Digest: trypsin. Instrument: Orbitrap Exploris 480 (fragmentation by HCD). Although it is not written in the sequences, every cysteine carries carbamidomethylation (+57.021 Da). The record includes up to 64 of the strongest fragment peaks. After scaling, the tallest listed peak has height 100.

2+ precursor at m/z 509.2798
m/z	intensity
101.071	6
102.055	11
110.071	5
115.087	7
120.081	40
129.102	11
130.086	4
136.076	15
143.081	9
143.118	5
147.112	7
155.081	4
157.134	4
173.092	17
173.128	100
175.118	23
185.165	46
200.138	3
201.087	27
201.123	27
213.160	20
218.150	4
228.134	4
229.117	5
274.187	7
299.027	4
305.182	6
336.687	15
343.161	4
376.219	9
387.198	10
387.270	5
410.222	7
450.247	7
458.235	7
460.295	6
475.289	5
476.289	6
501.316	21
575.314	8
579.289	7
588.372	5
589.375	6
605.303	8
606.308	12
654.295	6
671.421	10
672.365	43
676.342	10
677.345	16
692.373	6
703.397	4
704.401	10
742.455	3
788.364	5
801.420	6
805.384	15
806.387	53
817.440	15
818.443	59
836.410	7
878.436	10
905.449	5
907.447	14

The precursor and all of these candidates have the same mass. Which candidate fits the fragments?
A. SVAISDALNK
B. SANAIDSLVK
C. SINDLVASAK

C
Count of matched b and y ions: 1 for A, 1 for B and 9 for C.

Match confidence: high, 99%
Identified fragments: y1-H2O 129.10; y1-NH3 130.09; y1 147.11; a2 173.13; y2-H2O 200.14; b2 201.12; y2 218.15; y3 305.18; internal IND 343.16; y4 376.22; y5 475.29; y6 588.37; y7 703.40; y8 817.44
Apparently also in the isolation window: LVEAFAPDR/2 at m/z 509.27, with y1 175.12; b2 213.16; y3 387.20; y4 458.24; y5 605.30; y6 676.34; y7 805.38